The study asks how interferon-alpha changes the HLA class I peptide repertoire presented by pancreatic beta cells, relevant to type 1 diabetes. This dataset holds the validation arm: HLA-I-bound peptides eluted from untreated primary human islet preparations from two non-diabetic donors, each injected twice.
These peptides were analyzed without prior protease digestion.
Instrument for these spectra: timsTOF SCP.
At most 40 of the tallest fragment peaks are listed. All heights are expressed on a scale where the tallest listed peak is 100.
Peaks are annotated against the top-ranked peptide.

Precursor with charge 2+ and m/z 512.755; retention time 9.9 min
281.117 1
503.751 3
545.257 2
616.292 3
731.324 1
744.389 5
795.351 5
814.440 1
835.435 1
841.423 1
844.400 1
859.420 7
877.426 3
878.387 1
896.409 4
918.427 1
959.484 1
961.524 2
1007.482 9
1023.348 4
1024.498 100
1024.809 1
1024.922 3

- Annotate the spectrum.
  y2 = 281.117, precursor-H2O²⁺ = 503.751, b5 = 545.257, b6 = 616.292, b7 = 744.389, y7 = 795.351, b8-H2O = 841.423, b8 = 859.420, y8-H2O = 878.387, y8 = 896.409, precursor = 1024.498

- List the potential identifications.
  KTAEDAKDF
Estimated confidence: high

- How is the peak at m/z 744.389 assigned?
  The ion b7 accounts for m/z 744.389: the first 7 residues (KTAEDAK), charge 1+.